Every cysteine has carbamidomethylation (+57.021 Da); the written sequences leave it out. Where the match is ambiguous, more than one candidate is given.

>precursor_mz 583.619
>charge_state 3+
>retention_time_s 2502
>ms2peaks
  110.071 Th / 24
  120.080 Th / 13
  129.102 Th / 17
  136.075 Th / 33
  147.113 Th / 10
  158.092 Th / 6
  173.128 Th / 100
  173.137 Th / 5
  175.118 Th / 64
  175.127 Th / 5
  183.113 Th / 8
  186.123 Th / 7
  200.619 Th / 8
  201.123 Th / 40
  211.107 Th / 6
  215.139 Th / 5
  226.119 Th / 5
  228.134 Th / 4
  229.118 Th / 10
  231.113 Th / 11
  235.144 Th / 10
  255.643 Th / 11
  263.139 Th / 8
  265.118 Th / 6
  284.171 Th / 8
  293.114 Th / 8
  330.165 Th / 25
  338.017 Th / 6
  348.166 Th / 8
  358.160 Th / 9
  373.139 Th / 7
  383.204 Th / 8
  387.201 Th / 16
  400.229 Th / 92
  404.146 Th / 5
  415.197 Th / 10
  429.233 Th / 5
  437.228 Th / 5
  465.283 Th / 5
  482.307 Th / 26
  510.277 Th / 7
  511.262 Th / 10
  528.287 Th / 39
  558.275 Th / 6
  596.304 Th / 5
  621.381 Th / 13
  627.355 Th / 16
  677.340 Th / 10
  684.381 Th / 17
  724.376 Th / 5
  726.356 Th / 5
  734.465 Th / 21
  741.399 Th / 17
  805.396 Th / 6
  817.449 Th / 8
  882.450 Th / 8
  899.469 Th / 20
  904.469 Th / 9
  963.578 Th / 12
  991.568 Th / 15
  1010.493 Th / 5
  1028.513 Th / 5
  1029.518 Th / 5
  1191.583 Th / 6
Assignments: 136.075 (immonium Y), 158.092 (y1-NH3+), 173.128 (a2+), 175.118 (y1+), 183.113 (b2-H2O+), 200.619 (y3++), 201.123 (b2+), 211.107 (internal-EV-H2O), 226.119 (internal-QP), 228.134 (internal-VQ), 229.118 (internal-EV), 265.118 (internal-EY-CO), 293.114 (internal-EY), 330.165 (b3+), 358.160 (internal-EVE), 383.204 (y3-NH3+), 400.229 (y3+), 429.233 (b4+), 510.277 (y4-H2O+), 511.262 (y4-NH3+), 528.287 (y4+), 558.275 (b5+), 627.355 (y5+), 724.376 (y6-NH3+), 741.399 (y6+), 899.469 (y8+), 1010.493 (y9-H2O+), 1028.513 (y9+), 1029.518 (y9+ iso1), 1191.583 (y10+)
Leading candidate: SIEVEYEGTNVQPQR
P(correct): 99%
Mods: none
Explained intensity: 62%
Bonds covered: 11 of 14
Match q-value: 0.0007
Observed mass: 1747.835 Da

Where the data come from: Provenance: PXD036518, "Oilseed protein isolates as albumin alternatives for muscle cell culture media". Conditions of this sample: organism: Brassica napus; material: rapeseed protein isolate; extract: alkaline extraction, acid precipitation, soluble at pH 7.2, ultrafiltration 3 kDa. The proteins had been digested by trypsin. Fragmentation: HCD; instrument: Orbitrap Exploris 480.